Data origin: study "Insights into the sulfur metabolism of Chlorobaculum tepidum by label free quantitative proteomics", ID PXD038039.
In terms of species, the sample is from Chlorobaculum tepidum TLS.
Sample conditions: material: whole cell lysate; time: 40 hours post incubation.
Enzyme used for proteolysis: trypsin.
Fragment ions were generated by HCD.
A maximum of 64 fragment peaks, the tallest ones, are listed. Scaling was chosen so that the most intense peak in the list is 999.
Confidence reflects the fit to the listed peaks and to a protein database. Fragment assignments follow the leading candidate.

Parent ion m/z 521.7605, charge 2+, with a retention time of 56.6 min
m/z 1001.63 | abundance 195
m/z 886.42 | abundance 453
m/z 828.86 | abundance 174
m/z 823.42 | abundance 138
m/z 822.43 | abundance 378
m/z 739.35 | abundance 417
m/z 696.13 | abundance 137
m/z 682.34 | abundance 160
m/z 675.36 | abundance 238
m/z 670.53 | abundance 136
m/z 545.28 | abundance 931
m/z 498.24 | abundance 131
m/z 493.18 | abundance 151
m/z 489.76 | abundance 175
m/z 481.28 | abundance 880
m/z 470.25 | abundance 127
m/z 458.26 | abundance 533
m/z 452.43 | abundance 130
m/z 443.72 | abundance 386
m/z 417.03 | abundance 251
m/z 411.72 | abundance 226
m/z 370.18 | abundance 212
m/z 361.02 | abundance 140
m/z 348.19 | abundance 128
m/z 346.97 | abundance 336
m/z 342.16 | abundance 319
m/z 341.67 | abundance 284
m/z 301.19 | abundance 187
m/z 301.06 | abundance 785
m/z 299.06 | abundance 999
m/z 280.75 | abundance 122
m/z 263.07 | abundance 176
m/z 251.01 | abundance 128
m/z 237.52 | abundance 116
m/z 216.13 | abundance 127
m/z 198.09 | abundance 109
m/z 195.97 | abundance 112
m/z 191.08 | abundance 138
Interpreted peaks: y3 301.19 | y5 545.28 | y6 682.34 | y6²⁺ 341.67 | y7 739.35 | y7²⁺ 370.18 | y8 886.42 | y8²⁺ 443.72 | b5 498.24 | y5-CH4SO 481.28 | y7-CH4SO 675.36 | y8-CH4SO 822.43 | y8-CH4SO²⁺ 411.72 | a5 470.25 | p-CH4SO²⁺ 489.76 | internal-FGH 342.16
Putative peptide: GVFGHPM[+15.9949]GPK
Assignment confidence: near certain, 99%
Next best: none close
Mods: oxidation on M7
Chemical formula: C47H71N13O12S
Intensity explained: 51%
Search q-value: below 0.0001
Protein match: Ribulose bisphosphate carboxylase-like protein (CT1772, Q8KBL4)
Location: 384-393
Precursor neutral mass: 1041.506 Da
Residues the ladder does not order: G1-V2, P6-M7, G8-K10